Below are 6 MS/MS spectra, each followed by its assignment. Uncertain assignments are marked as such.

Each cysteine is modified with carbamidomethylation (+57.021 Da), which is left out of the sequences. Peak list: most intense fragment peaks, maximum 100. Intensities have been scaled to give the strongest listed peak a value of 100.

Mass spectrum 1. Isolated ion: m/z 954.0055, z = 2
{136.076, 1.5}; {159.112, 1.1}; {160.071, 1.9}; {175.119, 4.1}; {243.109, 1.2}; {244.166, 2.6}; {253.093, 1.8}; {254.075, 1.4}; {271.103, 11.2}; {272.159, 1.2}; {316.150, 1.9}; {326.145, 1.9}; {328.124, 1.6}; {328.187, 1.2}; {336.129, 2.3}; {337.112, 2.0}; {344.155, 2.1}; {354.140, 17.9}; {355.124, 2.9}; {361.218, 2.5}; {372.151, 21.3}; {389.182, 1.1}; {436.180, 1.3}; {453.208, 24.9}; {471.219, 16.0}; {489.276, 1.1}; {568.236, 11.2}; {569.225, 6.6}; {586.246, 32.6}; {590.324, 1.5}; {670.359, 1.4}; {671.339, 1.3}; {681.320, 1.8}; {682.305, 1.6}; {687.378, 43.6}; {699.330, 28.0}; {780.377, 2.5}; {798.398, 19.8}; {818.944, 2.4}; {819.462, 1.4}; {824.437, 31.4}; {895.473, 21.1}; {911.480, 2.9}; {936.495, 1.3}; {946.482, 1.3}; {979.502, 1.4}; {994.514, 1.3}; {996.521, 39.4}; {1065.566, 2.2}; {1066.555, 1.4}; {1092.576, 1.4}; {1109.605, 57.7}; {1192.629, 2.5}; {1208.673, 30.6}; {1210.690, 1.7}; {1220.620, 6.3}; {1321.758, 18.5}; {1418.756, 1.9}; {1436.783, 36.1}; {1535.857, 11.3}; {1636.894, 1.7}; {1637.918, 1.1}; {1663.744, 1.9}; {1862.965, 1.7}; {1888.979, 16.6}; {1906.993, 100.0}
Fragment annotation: 175.12 [y1], 243.11 [a2], 253.09 [b2-H2O], 254.08 [b2-NH3], 271.10 [b2], 316.15 [int. TVD], 328.19 [int. VDL], 344.16 [a3], 354.14 [b3-H2O], 355.12 [b3-NH3], 361.22 [y3], 372.15 [b3], 453.21 [b4-H2O], 471.22 [b4], 489.28 [y4], 568.24 [b5-H2O], 569.23 [b5-NH3], 586.25 [b5], 590.32 [y5], 671.34 [a6], 681.32 [b6-H2O], 682.31 [b6-NH3], 687.38 [y6], 699.33 [b6], 798.40 [b7], 824.44 [y7], 895.47 [y8], 911.48 [b8], 979.50 [y9-NH3], 994.51 [b9-H2O], 996.52 [y9], 1065.57 [b10-H2O], 1092.58 [y10-NH3], 1109.61 [y10], 1192.63 [a11], 1208.67 [y11], 1220.62 [b11], 1321.76 [y12], 1436.78 [y13], 1535.86 [y14], 1636.89 [y15], 1906.99 [parent]
Proposed peptides:
#1 [Formyl]-NQTVDLVLTAHPTQSVR, fair, 70%
#2 none of these, speculative, 30%

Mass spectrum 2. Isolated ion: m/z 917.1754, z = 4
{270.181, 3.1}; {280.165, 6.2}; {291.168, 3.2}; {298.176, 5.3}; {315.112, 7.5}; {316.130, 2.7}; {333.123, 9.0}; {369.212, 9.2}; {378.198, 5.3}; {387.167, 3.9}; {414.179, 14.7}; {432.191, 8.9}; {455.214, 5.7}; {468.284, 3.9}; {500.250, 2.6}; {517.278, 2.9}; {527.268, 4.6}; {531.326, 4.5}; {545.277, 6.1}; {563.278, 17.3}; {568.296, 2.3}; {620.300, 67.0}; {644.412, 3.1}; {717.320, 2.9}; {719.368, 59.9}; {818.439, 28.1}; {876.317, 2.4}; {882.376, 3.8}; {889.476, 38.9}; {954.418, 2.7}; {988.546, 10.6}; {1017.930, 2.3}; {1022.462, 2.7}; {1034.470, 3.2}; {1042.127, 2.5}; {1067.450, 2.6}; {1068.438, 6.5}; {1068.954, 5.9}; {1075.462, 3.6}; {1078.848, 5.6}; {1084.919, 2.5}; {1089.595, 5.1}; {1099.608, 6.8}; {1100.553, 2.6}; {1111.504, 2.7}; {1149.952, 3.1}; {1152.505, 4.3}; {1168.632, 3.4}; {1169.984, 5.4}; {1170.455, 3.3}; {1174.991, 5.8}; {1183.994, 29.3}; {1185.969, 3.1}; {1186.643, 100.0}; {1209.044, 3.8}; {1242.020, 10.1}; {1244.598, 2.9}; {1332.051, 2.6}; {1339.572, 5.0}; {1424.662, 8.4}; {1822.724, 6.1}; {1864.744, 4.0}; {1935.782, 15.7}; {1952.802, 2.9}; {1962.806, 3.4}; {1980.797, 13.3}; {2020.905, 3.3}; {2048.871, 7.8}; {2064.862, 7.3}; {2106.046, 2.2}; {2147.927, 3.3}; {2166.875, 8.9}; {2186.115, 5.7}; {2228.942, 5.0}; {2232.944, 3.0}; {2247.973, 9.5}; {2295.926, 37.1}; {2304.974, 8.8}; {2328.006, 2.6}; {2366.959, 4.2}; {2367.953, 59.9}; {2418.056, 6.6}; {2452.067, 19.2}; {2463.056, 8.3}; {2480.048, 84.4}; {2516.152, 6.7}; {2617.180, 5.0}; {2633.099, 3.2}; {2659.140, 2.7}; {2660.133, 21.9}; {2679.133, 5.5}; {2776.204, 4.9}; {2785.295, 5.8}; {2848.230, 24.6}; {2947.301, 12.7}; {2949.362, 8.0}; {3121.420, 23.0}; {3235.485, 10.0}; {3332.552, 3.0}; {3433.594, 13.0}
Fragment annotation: no assignments
Proposed peptides: unknown

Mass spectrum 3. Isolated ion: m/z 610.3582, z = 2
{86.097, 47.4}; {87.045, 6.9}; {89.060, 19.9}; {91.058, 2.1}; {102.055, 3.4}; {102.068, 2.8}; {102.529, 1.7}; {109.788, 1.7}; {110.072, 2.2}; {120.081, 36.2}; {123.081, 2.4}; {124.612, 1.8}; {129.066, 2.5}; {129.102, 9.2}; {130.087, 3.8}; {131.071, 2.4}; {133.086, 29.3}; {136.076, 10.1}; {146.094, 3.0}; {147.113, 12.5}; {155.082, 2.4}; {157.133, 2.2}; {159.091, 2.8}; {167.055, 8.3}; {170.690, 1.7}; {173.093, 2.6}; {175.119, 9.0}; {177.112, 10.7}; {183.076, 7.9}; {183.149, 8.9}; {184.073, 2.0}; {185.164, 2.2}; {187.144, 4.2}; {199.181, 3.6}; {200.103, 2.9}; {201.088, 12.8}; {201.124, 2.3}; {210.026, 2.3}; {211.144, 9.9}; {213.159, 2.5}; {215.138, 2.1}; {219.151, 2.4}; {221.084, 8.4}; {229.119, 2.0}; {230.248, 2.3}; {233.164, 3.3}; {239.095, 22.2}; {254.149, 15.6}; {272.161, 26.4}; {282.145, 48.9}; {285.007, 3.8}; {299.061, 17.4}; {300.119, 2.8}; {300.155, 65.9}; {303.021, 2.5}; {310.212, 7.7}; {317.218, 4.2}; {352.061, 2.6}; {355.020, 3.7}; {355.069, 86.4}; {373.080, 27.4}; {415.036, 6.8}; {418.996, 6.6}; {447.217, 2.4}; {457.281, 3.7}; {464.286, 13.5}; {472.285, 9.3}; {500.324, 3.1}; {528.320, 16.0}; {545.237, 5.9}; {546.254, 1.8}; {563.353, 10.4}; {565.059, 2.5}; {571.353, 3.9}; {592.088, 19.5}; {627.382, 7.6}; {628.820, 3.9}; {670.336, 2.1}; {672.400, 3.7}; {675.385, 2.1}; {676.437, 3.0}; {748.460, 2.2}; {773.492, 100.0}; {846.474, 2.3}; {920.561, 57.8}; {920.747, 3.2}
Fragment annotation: 86.10 [imm(L/I)], 120.08 [imm(F)], 129.10 [y1-H2O], 130.09 [y1-NH3], 147.11 [y1], 173.09 [a2], 183.08 [b2-H2O], 183.15 [int. PL-CO], 185.16 [int. LV-CO], 201.09 [b2], 201.12 [int. TV], 211.14 [int. PL], 213.16 [int. LV], 272.16 [a3], 282.15 [b3-H2O], 300.16 [b3], 310.21 [int. PLV], 317.22 [y3], 457.28 [int. VFPL], 464.29 [y4], 528.32 [int. PLVFA], 563.35 [y5], 627.38 [int. PLVFAV], 676.44 [y6], 773.49 [y7], 920.56 [y8]
Proposed peptides:
#1 [Formyl]-ATVFPLVFAVK, tentative, 60%
#2 AT[Formyl]VFPLVFAVK, speculative, 25%
#3 none of these, speculative, 15%

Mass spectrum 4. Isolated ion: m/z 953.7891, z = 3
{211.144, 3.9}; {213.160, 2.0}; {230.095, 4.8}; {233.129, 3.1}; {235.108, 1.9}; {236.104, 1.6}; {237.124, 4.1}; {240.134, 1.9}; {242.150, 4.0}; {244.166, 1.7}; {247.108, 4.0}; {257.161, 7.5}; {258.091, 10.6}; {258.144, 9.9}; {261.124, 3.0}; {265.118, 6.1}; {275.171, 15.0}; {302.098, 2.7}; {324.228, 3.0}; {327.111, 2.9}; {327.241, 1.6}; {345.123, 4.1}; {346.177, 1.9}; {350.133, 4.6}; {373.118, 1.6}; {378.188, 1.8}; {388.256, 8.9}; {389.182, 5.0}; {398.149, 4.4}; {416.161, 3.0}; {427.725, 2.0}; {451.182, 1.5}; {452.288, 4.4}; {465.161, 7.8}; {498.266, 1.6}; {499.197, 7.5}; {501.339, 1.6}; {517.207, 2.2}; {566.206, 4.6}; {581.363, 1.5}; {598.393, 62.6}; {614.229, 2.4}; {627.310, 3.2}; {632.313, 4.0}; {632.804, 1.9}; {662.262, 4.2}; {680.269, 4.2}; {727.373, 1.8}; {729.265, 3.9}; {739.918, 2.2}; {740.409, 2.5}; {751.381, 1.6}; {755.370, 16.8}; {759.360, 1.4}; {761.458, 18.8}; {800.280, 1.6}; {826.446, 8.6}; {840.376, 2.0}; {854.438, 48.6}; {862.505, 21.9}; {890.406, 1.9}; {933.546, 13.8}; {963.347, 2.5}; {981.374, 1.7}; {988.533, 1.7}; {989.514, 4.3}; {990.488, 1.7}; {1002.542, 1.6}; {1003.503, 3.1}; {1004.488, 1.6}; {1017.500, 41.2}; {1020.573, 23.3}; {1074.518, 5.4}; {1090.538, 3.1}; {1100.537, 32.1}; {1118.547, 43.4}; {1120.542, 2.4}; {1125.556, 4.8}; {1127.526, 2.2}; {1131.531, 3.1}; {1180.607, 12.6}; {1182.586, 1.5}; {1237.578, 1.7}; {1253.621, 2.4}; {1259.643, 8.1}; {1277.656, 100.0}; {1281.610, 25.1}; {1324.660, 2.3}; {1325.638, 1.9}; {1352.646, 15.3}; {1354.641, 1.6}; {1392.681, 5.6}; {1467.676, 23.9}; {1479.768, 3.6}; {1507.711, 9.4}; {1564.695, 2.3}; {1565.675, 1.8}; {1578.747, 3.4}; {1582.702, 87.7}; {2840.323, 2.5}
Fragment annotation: 211.14 [int. PL], 230.10 [int. PC-CO], 233.13 [int. YP-CO], 235.11 [int. YA], 237.12 [int. YT-CO], 242.15 [int. IQ], 247.11 [int. YT-H2O], 257.16 [y2-H2O], 258.09 [int. PC], 258.14 [y2-NH3], 261.12 [int. YP], 265.12 [int. YT], 275.17 [y2], 302.10 [int. ADD], 324.23 [int. PLI], 327.11 [int. PCS-H2O], 345.12 [int. PCS], 350.13 [int. YAD], 373.12 [int. DPC], 378.19 [b6++], 388.26 [y3], 416.16 [int. PCSA], 427.73 [b7++], 451.18 [int. TYAD], 452.29 [int. PLIQ], 465.16 [int. YADD], 498.27 [b4], 501.34 [y4], 517.21 [int. PCSAT], 581.36 [y5-NH3], 598.39 [y5], 627.31 [b5], 680.27 [int. PCSATY], 727.37 [a6], 755.37 [b6], 761.46 [y6], 826.45 [a7], 840.38 [b14++], 854.44 [b7], 862.51 [y7], 933.55 [y8], 1017.50 [b8], 1020.57 [y9], 1100.54 [b9-H2O], 1118.55 [b9], 1180.61 [y10], 1253.62 [a10], 1259.64 [y11-H2O], 1277.66 [y11], 1281.61 [b10], 1324.66 [a11], 1352.65 [b11], 1392.68 [y12], 1467.68 [b12], 1507.71 [y13], 1564.70 [b13-H2O], 1565.68 [b13-NH3], 1578.75 [y14], 1582.70 [b13]
Proposed peptides:
#1 [Formyl]-VVDREQVYTYADDPCSATYPLIQK, fair, 80%
#2 none of these, speculative, 20%

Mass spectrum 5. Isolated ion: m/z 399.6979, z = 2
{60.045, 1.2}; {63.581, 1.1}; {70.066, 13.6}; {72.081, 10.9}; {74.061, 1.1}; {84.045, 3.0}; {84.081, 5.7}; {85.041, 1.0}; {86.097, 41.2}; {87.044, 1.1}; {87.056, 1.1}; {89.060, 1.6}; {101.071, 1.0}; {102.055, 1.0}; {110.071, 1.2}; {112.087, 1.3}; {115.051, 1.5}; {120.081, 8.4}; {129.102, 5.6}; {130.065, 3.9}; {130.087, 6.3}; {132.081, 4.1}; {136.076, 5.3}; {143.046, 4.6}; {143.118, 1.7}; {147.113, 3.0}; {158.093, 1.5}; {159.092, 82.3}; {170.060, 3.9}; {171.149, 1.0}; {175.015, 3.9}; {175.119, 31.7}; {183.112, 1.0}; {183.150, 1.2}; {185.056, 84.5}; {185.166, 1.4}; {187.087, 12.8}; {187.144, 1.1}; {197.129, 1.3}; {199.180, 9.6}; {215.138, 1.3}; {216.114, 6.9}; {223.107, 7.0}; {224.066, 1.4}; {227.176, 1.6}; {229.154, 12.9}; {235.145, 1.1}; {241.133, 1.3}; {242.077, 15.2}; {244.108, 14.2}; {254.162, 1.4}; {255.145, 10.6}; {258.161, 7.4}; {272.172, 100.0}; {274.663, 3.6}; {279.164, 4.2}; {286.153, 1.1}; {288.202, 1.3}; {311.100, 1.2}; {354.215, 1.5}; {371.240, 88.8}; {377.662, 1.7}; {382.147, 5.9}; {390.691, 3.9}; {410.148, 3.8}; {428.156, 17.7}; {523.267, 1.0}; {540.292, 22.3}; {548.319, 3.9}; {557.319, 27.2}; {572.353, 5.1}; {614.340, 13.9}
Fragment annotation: 60.05 [a1], 70.07 [imm(P)], 72.08 [imm(V)], 112.09 [imm(R-NH3)], 158.09 [y1-NH3], 159.09 [imm(W)], 175.12 [y1], 185.06 [b2], 197.13 [int. VP], 216.11 [int. GW-CO], 224.07 [b3-H2O], 242.08 [b3], 244.11 [int. GW], 254.16 [y2-H2O], 255.15 [y2-NH3], 258.16 [int. WV-CO], 272.17 [y2], 279.16 [y4++], 286.15 [int. WV], 354.22 [y3-NH3], 371.24 [y3], 390.69 [parent-H2O++], 410.15 [b4-H2O], 428.16 [b4], 540.29 [y4-NH3], 557.32 [y4], 614.34 [y5]
Proposed peptides:
#1 SN[Ammonia-loss]GWVPR, fair, 70%
#2 none of these, speculative, 30%

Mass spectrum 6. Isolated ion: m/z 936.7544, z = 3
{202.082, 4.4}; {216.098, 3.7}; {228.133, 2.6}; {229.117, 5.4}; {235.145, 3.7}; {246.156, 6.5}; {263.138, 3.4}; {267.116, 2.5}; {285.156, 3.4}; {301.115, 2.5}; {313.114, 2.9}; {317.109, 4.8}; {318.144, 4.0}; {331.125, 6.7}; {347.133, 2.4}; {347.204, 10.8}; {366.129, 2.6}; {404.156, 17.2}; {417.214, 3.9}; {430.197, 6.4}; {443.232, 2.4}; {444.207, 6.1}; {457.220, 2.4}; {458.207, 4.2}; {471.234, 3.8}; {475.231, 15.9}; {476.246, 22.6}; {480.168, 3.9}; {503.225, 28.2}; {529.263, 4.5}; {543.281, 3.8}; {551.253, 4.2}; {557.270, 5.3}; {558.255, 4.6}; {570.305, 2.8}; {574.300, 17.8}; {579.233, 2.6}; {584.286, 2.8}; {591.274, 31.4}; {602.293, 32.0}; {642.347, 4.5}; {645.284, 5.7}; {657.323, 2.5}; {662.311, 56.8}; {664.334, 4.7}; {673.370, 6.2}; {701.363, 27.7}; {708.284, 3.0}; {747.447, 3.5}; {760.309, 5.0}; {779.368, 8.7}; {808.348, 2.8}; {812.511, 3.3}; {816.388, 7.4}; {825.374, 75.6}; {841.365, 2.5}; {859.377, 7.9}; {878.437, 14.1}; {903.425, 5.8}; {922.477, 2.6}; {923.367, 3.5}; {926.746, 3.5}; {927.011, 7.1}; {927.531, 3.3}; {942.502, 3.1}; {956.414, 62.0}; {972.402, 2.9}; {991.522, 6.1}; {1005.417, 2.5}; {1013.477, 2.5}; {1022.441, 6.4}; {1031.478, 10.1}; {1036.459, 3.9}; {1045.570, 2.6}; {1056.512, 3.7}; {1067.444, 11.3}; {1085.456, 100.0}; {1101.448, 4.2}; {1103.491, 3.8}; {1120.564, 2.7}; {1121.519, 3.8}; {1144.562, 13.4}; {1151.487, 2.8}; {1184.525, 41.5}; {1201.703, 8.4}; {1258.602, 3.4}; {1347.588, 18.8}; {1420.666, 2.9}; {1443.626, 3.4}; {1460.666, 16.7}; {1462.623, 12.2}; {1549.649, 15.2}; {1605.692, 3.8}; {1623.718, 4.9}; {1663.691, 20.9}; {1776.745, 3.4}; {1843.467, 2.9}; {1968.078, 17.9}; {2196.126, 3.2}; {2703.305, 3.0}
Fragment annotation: 246.16 [y2], 313.11 [int. DSQ-H2O], 317.11 [int. NSD], 331.13 [int. DSQ], 347.20 [y3], 366.13 [int. SDY], 430.20 [int. VDSQ], 444.21 [int. DSQI], 476.25 [y4], 591.27 [y5], 645.28 [y6-NH3], 662.31 [y6], 808.35 [y7-NH3], 825.37 [y7], 956.41 [y8], 1067.44 [y9-H2O], 1085.46 [y9]
Proposed peptides:
#1 GGAW[Oxidation]VVVDSQINSDYIEMYADETAR via the M+3 peak, fair, 65%
#2 GGAWVVVDSQIN[Deamidated]SDYIEM[Oxidation]YADETAR via the M+2 peak, speculative, 15%
#3 GGAWVVVDSQINSDYIEM[Oxidation]YADETAR via the M+3 peak, speculative, 5%
#4 none of these, speculative, 15%

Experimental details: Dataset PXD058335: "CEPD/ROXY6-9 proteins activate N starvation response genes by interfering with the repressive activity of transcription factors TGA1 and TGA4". The specimen is from Arabidopsis thaliana. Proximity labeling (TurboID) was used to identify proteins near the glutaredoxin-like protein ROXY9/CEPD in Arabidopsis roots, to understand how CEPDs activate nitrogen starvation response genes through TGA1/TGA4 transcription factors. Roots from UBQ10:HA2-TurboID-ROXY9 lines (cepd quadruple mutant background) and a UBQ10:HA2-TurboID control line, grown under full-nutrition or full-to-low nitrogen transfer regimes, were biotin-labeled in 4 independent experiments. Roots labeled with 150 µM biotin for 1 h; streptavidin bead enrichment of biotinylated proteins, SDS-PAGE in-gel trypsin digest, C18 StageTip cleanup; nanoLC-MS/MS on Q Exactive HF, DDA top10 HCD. Digestion protease: trypsin. The mass spectrometer was Q Exactive HF. Charge deconvolution was applied to those fragments whose charge was readable.